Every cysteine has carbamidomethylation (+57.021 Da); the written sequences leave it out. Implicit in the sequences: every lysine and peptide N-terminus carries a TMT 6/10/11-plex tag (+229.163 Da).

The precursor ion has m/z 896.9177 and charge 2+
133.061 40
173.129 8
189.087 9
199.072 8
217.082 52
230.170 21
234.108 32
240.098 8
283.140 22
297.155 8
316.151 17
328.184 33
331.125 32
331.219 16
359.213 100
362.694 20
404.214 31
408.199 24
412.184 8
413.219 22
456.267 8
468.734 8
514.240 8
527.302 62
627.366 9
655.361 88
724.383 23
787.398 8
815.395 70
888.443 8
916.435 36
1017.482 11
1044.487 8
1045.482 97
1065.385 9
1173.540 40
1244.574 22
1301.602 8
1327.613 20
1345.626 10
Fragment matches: 133.061 (y1 +N) | 234.108 (y2 +T) | 359.213 (b1 +E) | 456.267 (b2 +P) | 527.302 (b3 +A) | 655.361 (b4 +Q) | 815.395 (b5 +C) | 916.435 (b6 +T) | 1045.482 (b7 +E) | 1173.540 (b8 +Q) | 1244.574 (b9 +A) | 1345.626 (b10 +T) | 217.082 (y2-NH3) | 331.125 (y3-H2O) | 1327.613 (b10-H2O) | 331.219 (a1) | 627.366 (a4) | 787.398 (a5) | 888.443 (a6) | 1017.482 (a7) | 297.155 (internal PAQ) | 316.151 (internal TVD) | 230.170 (tag ion)
Proposed sequence: EPAQCTEQATVDTN
Estimated confidence: 99%
Could also be: none
PTMs: only the fixed ones
Chemical formula: C69[13C]4H118N19[15N]O30S
Calculated monoisotopic mass: 1791.8148 Da
Precursor error: +3.4 ppm
Intensity explained: 76%
Bond coverage: 12 of 13
Precursor neutral mass: 1791.821 Da

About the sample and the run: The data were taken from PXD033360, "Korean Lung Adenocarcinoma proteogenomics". The material is from Homo sapiens. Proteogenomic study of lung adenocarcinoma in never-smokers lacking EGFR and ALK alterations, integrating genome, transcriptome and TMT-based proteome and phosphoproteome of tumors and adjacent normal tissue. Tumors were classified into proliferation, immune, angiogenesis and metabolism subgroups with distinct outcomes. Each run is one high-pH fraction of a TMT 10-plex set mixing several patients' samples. The protease here was trypsin. Fragmentation: HCD; instrument: Q Exactive.